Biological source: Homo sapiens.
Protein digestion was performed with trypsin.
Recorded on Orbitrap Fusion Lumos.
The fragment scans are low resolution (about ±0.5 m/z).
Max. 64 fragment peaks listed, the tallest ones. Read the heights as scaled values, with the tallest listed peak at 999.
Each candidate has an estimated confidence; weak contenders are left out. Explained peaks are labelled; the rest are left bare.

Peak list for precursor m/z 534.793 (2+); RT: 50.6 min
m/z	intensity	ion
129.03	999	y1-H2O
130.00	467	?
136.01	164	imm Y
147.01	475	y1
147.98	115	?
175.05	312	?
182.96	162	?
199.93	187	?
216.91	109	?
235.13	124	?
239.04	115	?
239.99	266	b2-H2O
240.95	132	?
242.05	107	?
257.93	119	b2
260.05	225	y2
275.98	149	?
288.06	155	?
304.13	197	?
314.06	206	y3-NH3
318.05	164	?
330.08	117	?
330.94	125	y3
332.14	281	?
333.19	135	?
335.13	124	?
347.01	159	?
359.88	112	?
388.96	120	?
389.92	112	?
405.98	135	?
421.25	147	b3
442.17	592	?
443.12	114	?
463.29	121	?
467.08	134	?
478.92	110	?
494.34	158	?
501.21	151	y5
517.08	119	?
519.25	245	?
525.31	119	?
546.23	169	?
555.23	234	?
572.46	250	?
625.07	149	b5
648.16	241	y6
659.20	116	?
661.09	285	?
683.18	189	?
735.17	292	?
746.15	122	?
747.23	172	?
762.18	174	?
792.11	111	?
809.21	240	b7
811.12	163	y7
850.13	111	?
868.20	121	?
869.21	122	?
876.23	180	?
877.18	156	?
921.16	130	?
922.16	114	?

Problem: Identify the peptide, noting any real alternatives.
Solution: {"KEYM(ox)GLAIK": "99%"}

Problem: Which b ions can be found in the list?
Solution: b2, b3, b5 and b7.

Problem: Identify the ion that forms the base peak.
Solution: The ion observed at m/z 129.03 is y1-H2O. It represents the last residue (K), charge 1+ after loss of water.